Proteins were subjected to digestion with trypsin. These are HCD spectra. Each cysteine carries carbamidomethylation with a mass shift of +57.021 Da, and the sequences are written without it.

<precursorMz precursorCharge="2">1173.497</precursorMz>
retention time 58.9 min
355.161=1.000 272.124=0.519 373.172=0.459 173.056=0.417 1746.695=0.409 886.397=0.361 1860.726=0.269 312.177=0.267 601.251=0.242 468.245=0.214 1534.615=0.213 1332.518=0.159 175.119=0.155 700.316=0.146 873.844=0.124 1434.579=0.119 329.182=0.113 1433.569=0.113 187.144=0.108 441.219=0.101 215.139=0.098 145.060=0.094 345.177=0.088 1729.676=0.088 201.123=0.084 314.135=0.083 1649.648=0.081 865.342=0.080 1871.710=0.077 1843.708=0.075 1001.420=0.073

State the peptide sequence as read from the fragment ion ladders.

Precursor at m/z 1173.497 and 2+, hence neutral mass 2344.979 Da.

y series, C-terminal end first, starting from the mass of water plus a proton (19.018):
y1 175.119: +156.101 = R
y2 312.177: +137.058 = H
y3 441.219: +129.042 = E
y4 601.251: +160.032 = C(+57.02)
y5 700.316: +99.065 = V
y6 886.397: +186.081 = W
y7 1001.420: +115.023 = D
y? 1332.518: +331.098 = a gap that this step does not resolve
y? 1433.569: +101.051 = T
y? 1534.615: +101.046 = T
y? 1649.648: +115.033 = D
y? 1746.695: +97.047 = P
y? 1860.726: +114.031 = N
Subtract the last y ion from the whole peptide (MH+): 485.26 = a gap that this step does not resolve

The b series goes from the N-terminus, and its starting value is a proton (1.007):
b? 173.056: +172.049 = maybe D + G; order not shown
b? 272.124: +99.068 = V
b? 373.172: +101.048 = T

Given the precursor mass, the b ion at 373.172 and the y ion at 1860.726 break bonds that are 113.10 apart: L/I

Result: [172.049 Da]VTLNPDTT[331.098 Da]DWVCEHR, incomplete where a mass is shown. Read L as L or I.

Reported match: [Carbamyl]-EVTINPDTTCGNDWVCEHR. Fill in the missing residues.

[Carbamyl]-E accounts for the 172.049 gap (calc. 172.048).
C[Carbamidomethyl]GN accounts for the 331.098 gap (calc. 331.095).
Whole peptide: calculated 2344.980 Da, measured 2344.979.

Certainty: 0.99
Peak labels:
175.119,y1
312.177,y2
441.219,y3
601.251,y4
700.316,y5
886.397,y6
1001.420,y7
1332.518,y10
1433.569,y11
1534.615,y12
1649.648,y13
1746.695,y14
873.844,y14²⁺
1860.726,y15
173.056,b1
272.124,b2
373.172,b3
1729.676,y14-NH3
865.342,y14-NH3²⁺
1843.708,y15-NH3
355.161,b3-H2O
468.245,b4-H2O
145.060,a1
345.177,a3
187.144,internal-TI-CO
201.123,internal-VT
215.139,internal-TI
314.135,internal-PDT
329.182,internal-TIN
1434.579,y11 13C